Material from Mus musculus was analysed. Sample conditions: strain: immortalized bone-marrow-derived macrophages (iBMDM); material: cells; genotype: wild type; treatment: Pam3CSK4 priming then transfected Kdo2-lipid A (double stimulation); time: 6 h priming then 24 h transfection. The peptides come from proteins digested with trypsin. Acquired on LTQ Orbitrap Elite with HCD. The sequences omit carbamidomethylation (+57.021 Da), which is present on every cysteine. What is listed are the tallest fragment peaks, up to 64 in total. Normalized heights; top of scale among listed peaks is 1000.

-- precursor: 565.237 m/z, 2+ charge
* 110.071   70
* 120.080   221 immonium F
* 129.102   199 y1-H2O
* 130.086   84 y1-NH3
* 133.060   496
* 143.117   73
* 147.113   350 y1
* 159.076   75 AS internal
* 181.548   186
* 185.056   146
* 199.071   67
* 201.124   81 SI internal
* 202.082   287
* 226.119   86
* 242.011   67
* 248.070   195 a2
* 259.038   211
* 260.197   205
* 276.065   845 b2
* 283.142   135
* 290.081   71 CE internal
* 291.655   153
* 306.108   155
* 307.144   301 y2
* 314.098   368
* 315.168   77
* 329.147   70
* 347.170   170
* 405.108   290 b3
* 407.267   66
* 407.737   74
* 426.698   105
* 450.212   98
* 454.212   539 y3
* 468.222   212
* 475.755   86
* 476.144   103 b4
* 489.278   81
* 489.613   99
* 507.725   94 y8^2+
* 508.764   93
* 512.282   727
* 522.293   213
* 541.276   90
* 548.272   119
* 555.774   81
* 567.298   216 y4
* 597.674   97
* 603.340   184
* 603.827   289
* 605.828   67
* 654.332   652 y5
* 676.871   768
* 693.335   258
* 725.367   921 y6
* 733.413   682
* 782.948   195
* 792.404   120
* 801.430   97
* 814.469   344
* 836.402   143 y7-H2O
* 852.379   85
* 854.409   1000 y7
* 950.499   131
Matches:
* DCEASIFCK	0.99
Formula: C46H72N12O17S2 | Theoretical neutral mass: 1128.4580 Da | Intensity explained: 43% | Bonds covered: 8 of 8 | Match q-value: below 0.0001 | Protein: E3 ubiquitin-protein ligase RNF213 (Rnf213, E9Q555) | Residues: 2189-2197 | Measured neutral mass: 1128.459 Da | Stretches of unproven order: none